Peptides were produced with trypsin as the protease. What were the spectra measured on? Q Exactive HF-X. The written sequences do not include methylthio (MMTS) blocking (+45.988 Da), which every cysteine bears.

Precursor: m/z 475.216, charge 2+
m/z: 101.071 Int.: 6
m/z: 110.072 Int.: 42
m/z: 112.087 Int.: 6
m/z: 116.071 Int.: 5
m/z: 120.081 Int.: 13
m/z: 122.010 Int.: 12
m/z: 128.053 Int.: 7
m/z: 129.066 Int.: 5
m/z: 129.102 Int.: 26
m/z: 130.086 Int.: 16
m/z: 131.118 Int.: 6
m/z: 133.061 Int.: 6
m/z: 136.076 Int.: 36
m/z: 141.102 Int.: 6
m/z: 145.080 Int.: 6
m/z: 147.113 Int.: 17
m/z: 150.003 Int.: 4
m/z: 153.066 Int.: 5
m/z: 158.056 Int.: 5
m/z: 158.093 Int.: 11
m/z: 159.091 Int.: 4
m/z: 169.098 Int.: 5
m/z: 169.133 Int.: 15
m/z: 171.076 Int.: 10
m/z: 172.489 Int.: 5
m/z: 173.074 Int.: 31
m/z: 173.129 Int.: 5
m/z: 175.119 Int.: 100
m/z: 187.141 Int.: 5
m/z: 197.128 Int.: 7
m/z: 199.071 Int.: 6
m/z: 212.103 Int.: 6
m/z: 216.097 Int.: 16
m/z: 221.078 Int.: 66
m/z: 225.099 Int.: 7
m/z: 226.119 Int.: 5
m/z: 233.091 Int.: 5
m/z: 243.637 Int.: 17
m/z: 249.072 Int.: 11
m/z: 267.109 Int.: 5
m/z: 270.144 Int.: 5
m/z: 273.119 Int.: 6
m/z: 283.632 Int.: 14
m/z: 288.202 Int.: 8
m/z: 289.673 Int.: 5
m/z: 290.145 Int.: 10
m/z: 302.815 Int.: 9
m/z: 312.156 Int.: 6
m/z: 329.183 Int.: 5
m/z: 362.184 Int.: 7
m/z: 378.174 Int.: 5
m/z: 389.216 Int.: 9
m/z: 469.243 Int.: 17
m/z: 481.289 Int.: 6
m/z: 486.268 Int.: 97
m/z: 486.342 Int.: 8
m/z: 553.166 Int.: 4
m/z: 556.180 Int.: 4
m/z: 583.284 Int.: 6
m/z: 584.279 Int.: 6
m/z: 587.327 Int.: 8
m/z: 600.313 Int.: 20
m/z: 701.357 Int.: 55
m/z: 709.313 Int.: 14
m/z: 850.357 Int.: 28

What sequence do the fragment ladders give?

The precursor at m/z 475.216, charge 2+, has a neutral mass of 948.417 Da.

Starting from water plus a proton (19.018), the y series reads from the C-terminus:
y1 175.119: +156.101 = R
y2 290.145: +115.026 = D
y3 389.216: +99.071 = V
y4 486.268: +97.052 = P
y5 600.313: +114.045 = N
y6 701.357: +101.044 = T
y7 850.357: +149.000 = C(+45.99)
Spacing between the final y ion and MH+: 99.07 = V

Sequence matched: VCTNPVDR (theoretical mass 948.416 Da).

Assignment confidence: 99%
Peak annotations: 112.087 -> immonium R-NH3; 158.093 -> y1-NH3; 169.133 -> internal-PV-CO; 175.119 -> y1; 197.128 -> internal-PV; 212.103 -> internal-NP; 216.097 -> internal-TN; 221.078 -> a2; 243.637 -> y4++; 249.072 -> b2; 273.119 -> y2-NH3; 290.145 -> y2; 312.156 -> internal-PVD; 389.216 -> y3; 469.243 -> y4-NH3; 486.268 -> y4; 583.284 -> y5-NH3; 600.313 -> y5; 701.357 -> y6; 850.357 -> y7